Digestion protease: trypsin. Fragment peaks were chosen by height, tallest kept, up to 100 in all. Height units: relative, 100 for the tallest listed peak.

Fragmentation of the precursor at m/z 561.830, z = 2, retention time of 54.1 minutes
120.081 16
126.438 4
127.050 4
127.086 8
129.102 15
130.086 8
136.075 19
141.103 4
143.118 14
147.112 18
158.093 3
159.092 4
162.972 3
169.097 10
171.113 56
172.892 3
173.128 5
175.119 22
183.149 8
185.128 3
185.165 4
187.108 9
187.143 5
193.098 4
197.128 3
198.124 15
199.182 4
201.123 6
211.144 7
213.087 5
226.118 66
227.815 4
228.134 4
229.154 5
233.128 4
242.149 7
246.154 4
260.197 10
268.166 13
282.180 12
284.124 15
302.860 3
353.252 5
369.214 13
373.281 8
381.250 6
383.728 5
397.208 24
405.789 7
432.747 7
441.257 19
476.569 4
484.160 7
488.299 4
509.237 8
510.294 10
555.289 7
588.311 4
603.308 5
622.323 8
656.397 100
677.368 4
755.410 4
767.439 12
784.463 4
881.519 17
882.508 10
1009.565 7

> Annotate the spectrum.
y1 +K = 147.112, y2 +I = 260.197, y3 +I = 373.281, y6 +PAD = 656.397, y7 +Q = 784.463, y8²⁺ +P = 441.257, y10 +GA = 1009.565, b2 +IG = 171.113, b3 +A = 242.149, y1-H2O = 129.102, y1-NH3 = 130.086, y7-H2O²⁺ = 383.728, y8-NH3²⁺ = 432.747, a2 = 143.118, internal GAP = 226.118, internal PAD = 284.124, internal PADI = 397.208, internal PQPAD = 509.237, internal PADII = 510.294, internal PQPADI = 622.323

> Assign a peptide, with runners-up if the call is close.
IGAPQPADIIK
Certainty: firm